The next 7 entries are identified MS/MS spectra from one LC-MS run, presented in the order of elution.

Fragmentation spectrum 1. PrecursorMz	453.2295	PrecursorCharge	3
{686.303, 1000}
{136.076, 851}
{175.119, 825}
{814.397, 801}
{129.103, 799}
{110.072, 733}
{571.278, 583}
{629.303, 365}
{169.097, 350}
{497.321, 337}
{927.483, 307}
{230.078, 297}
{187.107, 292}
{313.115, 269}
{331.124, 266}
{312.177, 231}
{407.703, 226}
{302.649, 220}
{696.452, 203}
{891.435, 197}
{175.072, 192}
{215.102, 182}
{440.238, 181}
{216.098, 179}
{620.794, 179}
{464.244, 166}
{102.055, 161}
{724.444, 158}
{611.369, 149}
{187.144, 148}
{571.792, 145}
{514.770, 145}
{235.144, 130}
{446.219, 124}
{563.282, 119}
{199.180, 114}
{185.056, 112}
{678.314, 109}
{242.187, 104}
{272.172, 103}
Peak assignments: y1 = 175.12, y2 = 312.18, y3 = 440.24, y4 = 571.28, y5 = 686.30, y6 = 814.40, y6²⁺ = 407.70, y7 = 927.48, y7²⁺ = 464.24, y8²⁺ = 514.77, y9²⁺ = 571.79, y10²⁺ = 629.30, b2 = 215.10, y9-NH3²⁺ = 563.28, y10-NH3²⁺ = 620.79, a2 = 187.11, int(NT) = 216.10, int(DN) = 230.08, int(LK) = 242.19, int(DNT-H2O) = 313.12, int(DNT) = 331.12, immonium H = 110.07
Top hit: VDNTLKDMQHR via the M+1 peak (confidence 99%)
Explained intensity: 63%; Backbone bonds with an ion: 10 of 10

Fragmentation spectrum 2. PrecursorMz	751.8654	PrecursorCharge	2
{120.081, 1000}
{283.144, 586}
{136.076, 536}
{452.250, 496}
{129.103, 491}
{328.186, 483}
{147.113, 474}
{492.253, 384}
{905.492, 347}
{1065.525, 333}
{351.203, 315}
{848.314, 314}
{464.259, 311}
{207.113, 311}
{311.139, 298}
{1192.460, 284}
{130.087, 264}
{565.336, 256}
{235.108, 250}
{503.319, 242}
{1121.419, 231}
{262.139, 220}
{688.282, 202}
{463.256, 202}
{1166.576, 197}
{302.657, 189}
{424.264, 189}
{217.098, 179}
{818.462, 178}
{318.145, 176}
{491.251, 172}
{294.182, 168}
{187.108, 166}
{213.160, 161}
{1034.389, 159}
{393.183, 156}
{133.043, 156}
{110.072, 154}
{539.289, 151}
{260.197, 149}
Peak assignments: y1 = 147.11, y2 = 262.14, y4 = 503.32, y7 = 818.46, y8 = 905.49, y9 = 1065.53, y10 = 1166.58, b2 = 235.11, y1-H2O = 129.10, y1-NH3 = 130.09, b2-H2O = 217.10, b3-H2O = 318.15, a2 = 207.11, immonium F = 120.08, immonium C(cam) = 133.04
Top hit: FSTTC(+57.02)SSIDKLDK via the M+1 peak (confidence 99%)
Explained intensity: 42%; Backbone bonds with an ion: 8 of 12; Species: Echinococcus multilocularis

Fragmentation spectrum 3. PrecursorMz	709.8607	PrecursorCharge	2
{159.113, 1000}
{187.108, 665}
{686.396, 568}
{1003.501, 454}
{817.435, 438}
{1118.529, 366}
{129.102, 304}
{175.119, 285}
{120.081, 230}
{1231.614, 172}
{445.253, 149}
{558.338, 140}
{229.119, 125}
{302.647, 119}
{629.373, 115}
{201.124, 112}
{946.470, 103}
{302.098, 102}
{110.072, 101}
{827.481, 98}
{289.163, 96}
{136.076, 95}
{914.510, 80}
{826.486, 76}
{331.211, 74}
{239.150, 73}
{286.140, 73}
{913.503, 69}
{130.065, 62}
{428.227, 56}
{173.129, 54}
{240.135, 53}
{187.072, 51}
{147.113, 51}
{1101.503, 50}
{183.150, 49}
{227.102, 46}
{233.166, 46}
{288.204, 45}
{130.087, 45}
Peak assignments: y1 = 175.12, y3 = 331.21, y4 = 445.25, y5 = 558.34, y6 = 629.37, y7 = 686.40, y8 = 817.44, y9 = 946.47, y10 = 1003.50, y11 = 1118.53, y12 = 1231.61, b2 = 187.11, y4-NH3 = 428.23, y11-NH3 = 1101.50, a2 = 159.11, int(GE) = 187.07, int(LD-CO) = 201.12, int(LD) = 229.12, int(LDG) = 286.14, int(DGE) = 302.10
Top hit: SVLDGEMGAINGVR via the M+1 peak (confidence 99%)
Explained intensity: 74%; Backbone bonds with an ion: 11 of 13; Species: Echinococcus multilocularis

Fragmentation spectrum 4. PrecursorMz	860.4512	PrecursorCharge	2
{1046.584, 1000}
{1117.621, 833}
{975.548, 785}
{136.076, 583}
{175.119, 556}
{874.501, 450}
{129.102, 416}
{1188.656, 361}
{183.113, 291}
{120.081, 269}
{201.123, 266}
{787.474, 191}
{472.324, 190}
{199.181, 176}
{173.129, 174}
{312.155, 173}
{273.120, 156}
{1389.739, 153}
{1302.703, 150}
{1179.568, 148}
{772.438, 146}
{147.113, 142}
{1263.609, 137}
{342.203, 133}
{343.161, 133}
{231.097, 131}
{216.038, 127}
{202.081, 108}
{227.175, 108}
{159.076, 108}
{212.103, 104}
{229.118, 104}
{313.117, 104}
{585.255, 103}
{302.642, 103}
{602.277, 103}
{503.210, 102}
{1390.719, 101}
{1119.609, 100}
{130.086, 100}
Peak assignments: y1 = 175.12, y4 = 472.32, y7 = 787.47, y8 = 874.50, y9 = 975.55, y10 = 1046.58, y11 = 1117.62, y12 = 1188.66, y13 = 1302.70, y14 = 1389.74, b2 = 201.12, b6 = 602.28, b2-H2O = 183.11, b3-H2O = 312.16, b6-NH3 = 585.26, a2 = 173.13, int(LL-CO) = 199.18, int(SN) = 202.08, int(LL) = 227.18, int(VE) = 229.12, int(TE) = 231.10, int(SNA) = 273.12
Top hit: VTESNAAATSSVEALLR via the M+1 peak (confidence 99%)
Explained intensity: 68%; Backbone bonds with an ion: 11 of 16; Species: Echinococcus multilocularis

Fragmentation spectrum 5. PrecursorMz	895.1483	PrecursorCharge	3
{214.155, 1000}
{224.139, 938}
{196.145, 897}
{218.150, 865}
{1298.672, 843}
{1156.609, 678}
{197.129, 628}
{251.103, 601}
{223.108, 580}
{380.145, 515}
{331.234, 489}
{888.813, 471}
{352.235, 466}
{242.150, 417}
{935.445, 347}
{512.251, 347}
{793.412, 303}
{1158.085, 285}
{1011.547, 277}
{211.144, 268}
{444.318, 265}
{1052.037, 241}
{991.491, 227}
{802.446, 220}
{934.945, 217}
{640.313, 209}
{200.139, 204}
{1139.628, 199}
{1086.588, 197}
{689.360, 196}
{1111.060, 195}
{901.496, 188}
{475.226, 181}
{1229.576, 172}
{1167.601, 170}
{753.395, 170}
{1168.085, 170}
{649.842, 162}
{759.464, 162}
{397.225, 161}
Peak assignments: y2 = 218.15, y3 = 331.23, y4 = 444.32, y7 = 759.46, y9 = 1011.55, y20²⁺ = 1156.61, b2 = 242.15, y2-H2O = 200.14, b2-H2O = 224.14, b3-H2O = 352.24, b19-NH3²⁺ = 1111.06, b20-NH3²⁺ = 1167.60, a2 = 214.16, prec-NH3³⁺ = 888.81, int(PL) = 211.14, int(PLW) = 397.23, int(PLWD) = 512.25, int(PLWDQ) = 640.31, int(PLWDQL) = 753.40
Top hit: QLKPLWDQLGEAYKDHSEVIIAK via the M+2 peak (confidence 85%)
Explained intensity: 51%; Backbone bonds with an ion: 7 of 22; Species: Echinococcus multilocularis

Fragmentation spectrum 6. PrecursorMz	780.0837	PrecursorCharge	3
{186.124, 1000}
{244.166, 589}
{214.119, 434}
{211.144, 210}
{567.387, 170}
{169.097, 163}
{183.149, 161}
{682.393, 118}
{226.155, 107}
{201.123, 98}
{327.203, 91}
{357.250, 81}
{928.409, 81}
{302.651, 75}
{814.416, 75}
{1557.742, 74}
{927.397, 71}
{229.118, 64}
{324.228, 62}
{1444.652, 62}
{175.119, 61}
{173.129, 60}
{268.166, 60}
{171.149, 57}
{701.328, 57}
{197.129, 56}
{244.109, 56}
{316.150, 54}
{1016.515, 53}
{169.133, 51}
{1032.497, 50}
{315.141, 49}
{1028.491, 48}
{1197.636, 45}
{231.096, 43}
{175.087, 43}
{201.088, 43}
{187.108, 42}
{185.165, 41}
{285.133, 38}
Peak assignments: y2 = 244.17, y3 = 357.25, y5 = 567.39, y11 = 1197.64, b2 = 214.12, b3 = 327.20, y2-H2O = 226.16, a2 = 186.12, int(VP-CO) = 169.13, int(IS-CO) = 173.13, int(PI-CO) = 183.15, int(VP) = 197.13, int(IS) = 201.12, int(PI) = 211.14, int(ET) = 231.10, int(FH) = 285.13, int(PII) = 324.23
Top hit: NVISETVFHITEEDGVPIIPK via the M+1 peak (confidence 90%)
Explained intensity: 69%; Backbone bonds with an ion: 6 of 20; Species: Echinococcus multilocularis

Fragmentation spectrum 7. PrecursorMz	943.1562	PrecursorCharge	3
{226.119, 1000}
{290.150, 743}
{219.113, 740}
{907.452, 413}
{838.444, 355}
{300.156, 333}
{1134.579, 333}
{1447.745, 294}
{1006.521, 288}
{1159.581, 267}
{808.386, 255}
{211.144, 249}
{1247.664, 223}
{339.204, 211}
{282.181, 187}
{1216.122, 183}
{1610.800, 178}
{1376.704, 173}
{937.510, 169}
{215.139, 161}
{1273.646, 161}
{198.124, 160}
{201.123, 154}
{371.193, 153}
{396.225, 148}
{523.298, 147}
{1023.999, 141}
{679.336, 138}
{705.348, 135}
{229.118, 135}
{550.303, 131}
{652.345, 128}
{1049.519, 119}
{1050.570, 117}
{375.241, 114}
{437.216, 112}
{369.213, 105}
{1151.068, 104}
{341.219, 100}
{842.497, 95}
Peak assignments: y2 = 290.15, y3 = 437.22, y3²⁺ = 219.11, y4 = 550.30, y5 = 679.34, y6 = 808.39, y7 = 907.45, y8 = 1006.52, y9 = 1134.58, y10 = 1247.66, y11 = 1376.70, y12 = 1447.75, y13 = 1610.80, y18²⁺ = 1024.00, y21²⁺ = 1159.58, y22²⁺ = 1216.12, b4 = 396.23, y21-NH3²⁺ = 1151.07, int(PQ-CO) = 198.12, int(VE-CO) = 201.12, int(LP) = 211.14, int(TL) = 215.14, int(PQ) = 226.12, int(VE) = 229.12, int(LPQ) = 339.20, int(IQV) = 341.22, int(EIQ) = 371.19
Top hit: GLPQLGTLGAGNHYAEIQVVEEIFDR via the M+1 peak (confidence 99%)
Explained intensity: 77%; Backbone bonds with an ion: 15 of 25; Species: Echinococcus multilocularis

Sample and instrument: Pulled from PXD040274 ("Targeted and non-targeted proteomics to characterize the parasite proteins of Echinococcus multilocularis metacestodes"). The origin of the sample is Echinococcus multilocularis. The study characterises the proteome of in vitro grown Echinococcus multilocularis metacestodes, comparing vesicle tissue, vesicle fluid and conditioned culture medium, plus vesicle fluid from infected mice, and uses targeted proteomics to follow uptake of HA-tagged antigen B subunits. The sample: material: metacestode vesicle tissue; method: nanoLC C18, Q Exactive, data-dependent label-free. Enzymatic digestion was performed using trypsin. How were the ions fragmented? By HCD.